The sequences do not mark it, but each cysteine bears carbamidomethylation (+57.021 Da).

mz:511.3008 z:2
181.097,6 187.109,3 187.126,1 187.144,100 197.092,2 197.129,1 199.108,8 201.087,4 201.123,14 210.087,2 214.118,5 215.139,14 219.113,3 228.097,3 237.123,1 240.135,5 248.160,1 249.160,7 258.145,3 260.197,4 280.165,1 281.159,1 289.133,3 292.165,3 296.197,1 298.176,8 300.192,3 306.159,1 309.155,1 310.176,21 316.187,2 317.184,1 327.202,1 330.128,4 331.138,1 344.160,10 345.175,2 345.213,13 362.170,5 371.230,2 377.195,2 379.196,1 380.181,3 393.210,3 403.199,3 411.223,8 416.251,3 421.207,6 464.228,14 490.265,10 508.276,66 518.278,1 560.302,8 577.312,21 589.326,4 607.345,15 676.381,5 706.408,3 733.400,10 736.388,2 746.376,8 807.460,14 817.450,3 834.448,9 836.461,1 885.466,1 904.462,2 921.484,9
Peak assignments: 181.097 [internal-PT-H2O] | 187.144 [a2] | 197.129 [b2-H2O] | 199.108 [internal-PT] | 201.123 [internal-TV] | 215.139 [b2] | 292.165 [y2-H2O] | 296.197 [internal-VVP] | 298.176 [b3-H2O] | 300.192 [internal-TVV] | 310.176 [y2] | 316.187 [b3] | 344.160 [internal-PTY-H2O] | 362.170 [internal-PTY] | 393.210 [y3-H2O] | 411.223 [y3] | 490.265 [y4-H2O] | 508.276 [y4] | 607.345 [y5] | 706.408 [y6] | 807.460 [y7]
Peptide matches:
1. TITVVPTYK: 0.99
Modified residues: none | Explained intensity: 62% | Bonds covered: 6 of 8 | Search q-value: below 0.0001 | Protein match: Nucleolar GTP-binding protein 1 (LMXM_32_1870, E9B423) | Residues: 9-17
Probably mixed in: VSTGVLSAMR [z=2] - 187.109 [b2] | 306.159 [y2] | 345.175 [b4] | 377.195 [y3] | 464.228 [y4] | 577.312 [y5] | 676.381 [y6] | 733.400 [y7] | 834.448 [y8] | 921.484 [y9]

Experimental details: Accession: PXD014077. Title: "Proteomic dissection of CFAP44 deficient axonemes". Species of origin: Leishmania mexicana MHOM/GT/2001/U1103. Recorded for this sample: strain: MHOM/GT/2001/U1103 Cas9 T7; material: flagellar skeletons (axonemes) of promastigotes; genotype: parental (Cas9 T7); extract: detergent- and salt-insoluble flagellar skeleton fraction. Protease used: trypsin. Fragmentation by HCD; spectra measured on Q Exactive.